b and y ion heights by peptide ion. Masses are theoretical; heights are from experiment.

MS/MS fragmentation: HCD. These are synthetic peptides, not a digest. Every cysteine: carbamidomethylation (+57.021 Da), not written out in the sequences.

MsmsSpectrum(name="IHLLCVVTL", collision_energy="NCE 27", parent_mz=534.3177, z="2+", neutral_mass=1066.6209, x=[132.102,233.150,251.150,319.178,332.218,364.234,368.712,418.247,468.770,477.318,637.349,736.417,835.486,936.534], rel_int=[23,100,14,6,2,17,9,4,29,10,35,94,71,10], label=["y1","y2","b2","b5(2+)","y3","b3","b6(2+)","b7(2+)","b8(2+)","b4","b5","b6","b7","b8"])

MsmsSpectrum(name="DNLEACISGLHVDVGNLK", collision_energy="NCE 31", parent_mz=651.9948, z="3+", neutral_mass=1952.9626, x=[147.113,230.077,260.197,343.161,374.240,431.261,441.246,472.204,497.788,526.298,530.330,543.241,569.814,626.356,645.357,706.372,741.890,744.425,806.412,862.954,881.484,994.568,1051.589,1138.621,1251.706], rel_int=[11,100,7,18,1,11,7,4,2,7,20,1,25,17,17,32,65,15,37,14,24,4,12,26,5], label=["y1","b2","y2","b3","y3","y4","y8(2+)","b4","y9(2+)","y10(2+)","y5","b5","y11(2+)","y12(2+)","y6","y13(2+)","y14(2+)","y7","y15(2+)","y16(2+)","y8","y9","y10","y11","y12"])

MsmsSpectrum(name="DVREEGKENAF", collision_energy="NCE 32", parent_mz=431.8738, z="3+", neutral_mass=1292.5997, x=[166.086,215.103,237.123,371.204,472.228,500.246,529.249,540.259,564.768,629.289,665.325,686.310,814.405,943.448], rel_int=[100,5,6,12,14,12,21,5,7,20,4,42,10,5], label=["y1","b2","y2","b3","b8(2+)","b4","b9(2+)","y9(2+)","b10(2+)","b5","y6","b6","b7","b8"])

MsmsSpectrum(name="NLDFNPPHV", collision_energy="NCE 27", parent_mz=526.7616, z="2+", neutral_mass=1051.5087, x=[118.086,228.134,255.145,343.161,352.198,355.685,449.251,469.740,490.230,563.294,604.273,710.362,825.389], rel_int=[62,52,8,17,7,1,100,4,5,17,4,25,88], label=["y1","b2","y2","b3","y3","y6(2+)","y4","y8(2+)","b4","y5","b5","y6","y7"])

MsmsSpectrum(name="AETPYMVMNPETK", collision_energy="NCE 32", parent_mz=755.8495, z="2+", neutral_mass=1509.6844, x=[147.113,201.087,248.160,302.135,399.187,474.256,556.759,562.251,588.299,605.286,655.810,693.291,719.339,720.331,792.360,818.408,949.448,1112.511,1209.564,1310.612], rel_int=[10,100,36,23,3,84,2,3,36,54,22,4,73,18,2,70,94,47,65,7], label=["y1","b2","y2","b3","b4","y4","y9(2+)","b5","y5","y10(2+)","y11(2+)","b6","y6","y12(2+)","b7","y7","y8","y9","y10","y11"])

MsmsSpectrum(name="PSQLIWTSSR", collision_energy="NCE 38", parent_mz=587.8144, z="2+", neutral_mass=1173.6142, x=[175.119,185.092,262.151,313.151,349.183,426.235,450.231,539.319,636.310,749.394,862.478,990.537,1077.569], rel_int=[31,23,6,59,12,32,30,4,100,78,54,27,51], label=["y1","b2","y2","b3","y3","b4","y4","b5","y5","y6","y7","y8","y9"])